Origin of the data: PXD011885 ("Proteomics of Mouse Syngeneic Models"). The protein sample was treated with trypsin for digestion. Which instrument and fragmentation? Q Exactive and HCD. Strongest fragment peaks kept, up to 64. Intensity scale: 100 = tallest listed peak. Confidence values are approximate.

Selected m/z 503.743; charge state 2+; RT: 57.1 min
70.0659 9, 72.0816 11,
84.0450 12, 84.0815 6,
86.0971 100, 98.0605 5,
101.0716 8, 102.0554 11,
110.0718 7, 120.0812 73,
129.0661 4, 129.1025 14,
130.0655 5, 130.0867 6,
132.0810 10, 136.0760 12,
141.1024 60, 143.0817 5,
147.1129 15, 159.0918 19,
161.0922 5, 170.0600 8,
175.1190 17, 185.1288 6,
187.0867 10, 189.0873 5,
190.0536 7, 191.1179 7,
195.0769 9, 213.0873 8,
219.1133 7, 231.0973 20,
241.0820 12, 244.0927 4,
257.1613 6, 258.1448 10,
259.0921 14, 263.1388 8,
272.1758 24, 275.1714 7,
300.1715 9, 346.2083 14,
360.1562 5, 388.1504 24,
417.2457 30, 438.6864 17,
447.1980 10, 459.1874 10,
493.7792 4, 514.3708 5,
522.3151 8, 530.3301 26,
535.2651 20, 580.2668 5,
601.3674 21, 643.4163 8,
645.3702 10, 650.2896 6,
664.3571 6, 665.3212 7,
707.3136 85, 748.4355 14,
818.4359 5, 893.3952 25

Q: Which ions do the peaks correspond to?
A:
  175.1190 y1+
  535.2651 y4+
  650.2896 y5+
  707.3136 y6+
  893.3952 y7+
  447.1980 y7++
  300.1715 b2+
  257.1613 y2-NH3+
  438.6864 y7-NH3++
  272.1758 a2+
  72.0816 immonium V
  86.0971 immonium L/I
  159.0918 immonium W

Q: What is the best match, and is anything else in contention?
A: IWGDC(+57.02)TVR [99%]

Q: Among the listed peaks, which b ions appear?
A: b2.

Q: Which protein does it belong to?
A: Serine--tRNA ligase, cytoplasmic (Sars1, P26638), residues 158 to 165.

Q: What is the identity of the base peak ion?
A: The peak at m/z 86.0971 is immonium L/I: the immonium ion of leucine or isoleucine.